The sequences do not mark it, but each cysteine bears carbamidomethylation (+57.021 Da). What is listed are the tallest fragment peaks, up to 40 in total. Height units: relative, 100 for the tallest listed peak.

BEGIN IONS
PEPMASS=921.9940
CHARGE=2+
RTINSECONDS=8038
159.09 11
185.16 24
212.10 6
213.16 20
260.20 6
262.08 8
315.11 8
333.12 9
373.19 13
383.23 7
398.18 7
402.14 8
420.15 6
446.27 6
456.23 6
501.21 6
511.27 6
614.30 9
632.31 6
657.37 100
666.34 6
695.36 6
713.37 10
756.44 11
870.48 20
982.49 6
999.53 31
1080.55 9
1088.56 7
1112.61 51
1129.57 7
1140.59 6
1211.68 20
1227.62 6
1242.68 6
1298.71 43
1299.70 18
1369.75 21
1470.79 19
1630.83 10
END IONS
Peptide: VICTASVIENVPNWLK [0.99]
Elemental formula: C83H135N21O24S
Monoisotopic mass: 1841.9710 Da
Mass error: +1.4 ppm
Protein's organism: Aquifex aeolicus
Measured neutral mass: 1841.973 Da
Identified fragments: [(260.20, "y2"), (446.27, "y3"), (657.37, "y5"), (756.44, "y6"), (870.48, "y7"), (999.53, "y8"), (1112.61, "y9"), (1211.68, "y10"), (1298.71, "y11"), (1369.75, "y12"), (1470.79, "y13"), (1630.83, "y14"), (213.16, "b2"), (373.19, "b3"), (632.31, "b6"), (982.49, "y8-NH3"), (456.23, "b4-H2O"), (614.30, "b6-H2O"), (713.37, "b7-H2O"), (185.16, "a2"), (212.10, "internal PN"), (262.08, "internal CT"), (315.11, "internal CTA-H2O"), (333.12, "internal CTA"), (398.18, "internal PNW"), (420.15, "internal CTAS"), (511.27, "internal PNWL"), (159.09, "imm. W")]

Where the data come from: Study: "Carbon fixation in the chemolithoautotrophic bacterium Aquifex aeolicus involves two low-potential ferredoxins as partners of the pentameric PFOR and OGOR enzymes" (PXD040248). The sample material stems from Aquifex aeolicus. Recorded for this sample: strain: VF5; material: cells; medium: SME mineral medium with H2/CO2 and thiosulfate; time: late exponential phase; extract: soluble fraction. Proteolysis was carried out with trypsin. Instrument used: Q Exactive. Fragmentation used: HCD.